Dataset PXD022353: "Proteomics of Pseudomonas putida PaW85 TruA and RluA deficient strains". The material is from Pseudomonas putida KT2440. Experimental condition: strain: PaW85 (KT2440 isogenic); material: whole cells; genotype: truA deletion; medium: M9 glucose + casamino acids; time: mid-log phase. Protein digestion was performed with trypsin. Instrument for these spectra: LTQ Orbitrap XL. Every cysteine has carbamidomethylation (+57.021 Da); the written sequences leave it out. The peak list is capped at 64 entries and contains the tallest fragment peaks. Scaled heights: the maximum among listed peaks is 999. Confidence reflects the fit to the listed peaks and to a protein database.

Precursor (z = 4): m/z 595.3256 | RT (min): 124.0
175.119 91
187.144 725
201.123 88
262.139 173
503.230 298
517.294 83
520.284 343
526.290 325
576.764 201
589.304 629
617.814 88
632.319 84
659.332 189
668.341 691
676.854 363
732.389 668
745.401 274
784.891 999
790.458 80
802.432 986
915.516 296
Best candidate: DRPRQPQLADGTKLGLDAALDK
Probability correct: 0.90
Lower-ranked matches: nothing close
Mods: none
Calculated mass: 2377.2714 Da
Error: +0.8 ppm
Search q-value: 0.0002
Protein: NADH-quinone oxidoreductase subunit G (nuoG, Q88FH2)
Location: 277-298
Organism: Pseudomonas putida
Stretches of unproven order: D1-D10, A18-L20, D21-K22
Fragment matches: y2 262.139, y5 517.294, b14 3+ 526.290, b10 2+ 589.304, b11 2+ 617.814, y6 632.319, b12-H2O 2+ 659.332, b12 2+ 668.341, b13 2+ 732.389, y7 745.401, y8 802.432, y9 915.516